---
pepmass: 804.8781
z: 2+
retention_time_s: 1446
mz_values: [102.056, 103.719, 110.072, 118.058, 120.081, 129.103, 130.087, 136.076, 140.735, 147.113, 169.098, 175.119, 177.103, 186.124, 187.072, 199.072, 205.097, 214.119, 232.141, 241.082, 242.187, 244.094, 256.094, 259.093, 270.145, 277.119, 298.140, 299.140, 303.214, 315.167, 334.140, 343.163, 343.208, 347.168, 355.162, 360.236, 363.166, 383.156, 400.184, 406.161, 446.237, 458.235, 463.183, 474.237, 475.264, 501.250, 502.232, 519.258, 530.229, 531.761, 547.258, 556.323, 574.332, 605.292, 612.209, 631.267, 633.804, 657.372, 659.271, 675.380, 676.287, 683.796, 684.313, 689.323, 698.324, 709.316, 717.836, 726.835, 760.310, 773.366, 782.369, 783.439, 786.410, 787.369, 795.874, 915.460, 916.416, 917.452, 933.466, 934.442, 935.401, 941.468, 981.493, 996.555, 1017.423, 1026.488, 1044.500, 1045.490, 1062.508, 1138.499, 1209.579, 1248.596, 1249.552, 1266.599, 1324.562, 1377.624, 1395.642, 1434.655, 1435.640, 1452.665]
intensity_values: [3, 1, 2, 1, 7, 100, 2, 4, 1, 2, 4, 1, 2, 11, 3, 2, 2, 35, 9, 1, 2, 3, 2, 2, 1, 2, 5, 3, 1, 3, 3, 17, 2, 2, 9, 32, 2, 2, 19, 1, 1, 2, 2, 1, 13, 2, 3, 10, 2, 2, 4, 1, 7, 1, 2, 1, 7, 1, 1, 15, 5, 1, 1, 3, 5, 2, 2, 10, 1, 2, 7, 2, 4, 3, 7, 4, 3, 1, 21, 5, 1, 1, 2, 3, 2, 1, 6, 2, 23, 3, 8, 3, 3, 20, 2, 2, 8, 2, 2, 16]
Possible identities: {"[Carbamidomethyl]-VGEGFEEETVDGRK": "moderate, 75%"}
Assignments:
129.103 a(1)
214.119 b(2)
360.236 y(3)
1062.508 y(9)
933.466 y(8)
1266.599 y(11)
400.184 b(4)
343.163 b(3)
1452.665 y(13)
675.380 y(6)
475.264 y(4)
186.124 a(2)
726.835 y(13)^2
519.258 a(5)
1395.642 y(12)
1209.579 y(10)
633.804 y(11)^2
120.081 imm F
574.332 y(5)
795.874 parent-18^2
1044.500 y(9)-18
698.324 y(12)^2
786.410 y(7)-18
547.258 b(5)
915.460 y(8)-18
244.094 GEG internal
689.323 y(12)-18^2
187.072 GE internal
315.167 a(3)
334.140 EGF internal
102.056 imm E
1248.596 y(11)-18
1377.624 y(12)-18
177.103 GF-28 internal
277.119 FE internal
1434.655 y(13)-18
205.097 GF internal
1045.490 y(9)-17
259.093 EE internal
717.836 y(13)-18^2
343.208 y(3)-17
1017.423 b(9)-18
531.761 y(9)^2
130.087 y(1)-17
458.235 y(4)-17
1435.640 y(13)-17
463.183 EGFE internal
147.113 y(1)
605.292 y(10)^2
406.161 FEE internal
241.082 EE-18 internal
657.372 y(6)-18
556.323 y(5)-18
303.214 y(2)

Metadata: Sample organism: Homo sapiens. Label-free global proteomics of surgically resected meningioma tissue and non-tumor controls (dura and arachnoid mater) from individual patients, analysed by WHO grade and radiological parameters to find prognostic markers. This deposit contains a single run from a meningioma tissue sample. Sample details: material: brain tumor tissue; clinical group: meningioma. Proteolysis was carried out with trypsin. The peptide ions were fragmented by HCD; the mass spectrometer was Q Exactive.